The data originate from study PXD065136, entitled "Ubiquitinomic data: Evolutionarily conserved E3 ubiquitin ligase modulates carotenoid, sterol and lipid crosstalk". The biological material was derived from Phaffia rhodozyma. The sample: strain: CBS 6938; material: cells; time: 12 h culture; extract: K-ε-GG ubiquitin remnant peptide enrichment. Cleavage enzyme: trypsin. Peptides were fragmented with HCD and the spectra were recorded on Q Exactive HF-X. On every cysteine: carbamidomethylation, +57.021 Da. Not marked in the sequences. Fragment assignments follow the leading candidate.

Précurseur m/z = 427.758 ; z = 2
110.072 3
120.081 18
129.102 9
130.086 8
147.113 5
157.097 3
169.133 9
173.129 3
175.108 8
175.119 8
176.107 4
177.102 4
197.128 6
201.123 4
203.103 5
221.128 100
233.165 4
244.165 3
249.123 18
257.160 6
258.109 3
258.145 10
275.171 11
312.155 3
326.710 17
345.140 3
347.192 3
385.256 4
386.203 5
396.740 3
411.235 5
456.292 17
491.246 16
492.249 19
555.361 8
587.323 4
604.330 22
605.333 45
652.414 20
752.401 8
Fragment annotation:
mz,ion
175.119,y1
385.256,y3
456.292,y4
555.361,y5
652.414,y6
326.710,y6^2
203.103,b2
175.108,a2
Match: TTPVAPLR, very strong
Chemical formula: C38H67N11O11
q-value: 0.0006
Source protein: Uncharacterized conserved protein (A0A0F7SWP8)
Measured neutral mass: 853.501 Da